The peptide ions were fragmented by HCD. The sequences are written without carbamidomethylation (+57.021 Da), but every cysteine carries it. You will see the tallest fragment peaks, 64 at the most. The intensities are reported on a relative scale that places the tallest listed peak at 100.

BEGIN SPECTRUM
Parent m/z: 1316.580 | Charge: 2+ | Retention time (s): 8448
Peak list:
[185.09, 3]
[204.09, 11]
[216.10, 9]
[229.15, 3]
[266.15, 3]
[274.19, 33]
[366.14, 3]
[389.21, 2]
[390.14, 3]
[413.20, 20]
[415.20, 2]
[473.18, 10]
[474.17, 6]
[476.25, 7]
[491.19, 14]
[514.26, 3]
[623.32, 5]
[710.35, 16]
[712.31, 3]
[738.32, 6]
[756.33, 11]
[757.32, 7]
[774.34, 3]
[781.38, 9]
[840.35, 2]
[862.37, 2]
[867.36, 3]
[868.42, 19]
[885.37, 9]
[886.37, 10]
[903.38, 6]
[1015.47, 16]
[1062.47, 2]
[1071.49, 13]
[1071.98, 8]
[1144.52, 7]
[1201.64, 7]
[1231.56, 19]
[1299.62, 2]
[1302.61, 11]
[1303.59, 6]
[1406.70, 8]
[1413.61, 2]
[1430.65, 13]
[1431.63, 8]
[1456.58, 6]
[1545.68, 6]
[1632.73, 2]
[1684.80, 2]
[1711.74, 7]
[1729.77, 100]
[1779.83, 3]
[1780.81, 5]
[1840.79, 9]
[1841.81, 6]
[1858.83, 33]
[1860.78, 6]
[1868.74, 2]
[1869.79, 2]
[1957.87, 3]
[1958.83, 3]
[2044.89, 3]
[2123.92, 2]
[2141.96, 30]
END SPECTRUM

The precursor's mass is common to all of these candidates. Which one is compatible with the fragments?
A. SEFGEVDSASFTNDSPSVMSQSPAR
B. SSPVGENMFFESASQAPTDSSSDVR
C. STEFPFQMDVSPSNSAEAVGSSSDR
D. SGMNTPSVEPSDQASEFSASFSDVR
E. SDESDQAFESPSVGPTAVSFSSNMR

Option D, SGMNTPSVEPSDQASEFSASFSDVR.

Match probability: 99%
Fragment assignments: 274.19: y2, 389.21: y3, 476.25: y4, 623.32: y5, 710.35: y6, 781.38: y7, 868.42: y8, 1015.47: y9, 1144.52: y10, 1231.56: y11, 1302.61: y12, 1430.65: y13, 1545.68: y14, 1632.73: y15, 1729.77: y16, 1858.83: y17, 1957.87: y18, 2044.89: y19, 2141.96: y20, 1071.49: y20++, 390.14: b4, 491.19: b5, 774.34: b8, 903.38: b9, 1413.61: y13-NH3, 1711.74: y16-H2O, 1840.79: y17-H2O, 1062.47: y20-H2O++, 473.18: b5-H2O, 474.17: b5-NH3, 756.33: b8-H2O, 757.32: b8-NH3, 885.37: b9-H2O, 886.37: b9-NH3, 185.09: PS internal, 216.10: NT internal, 413.20: PSVE internal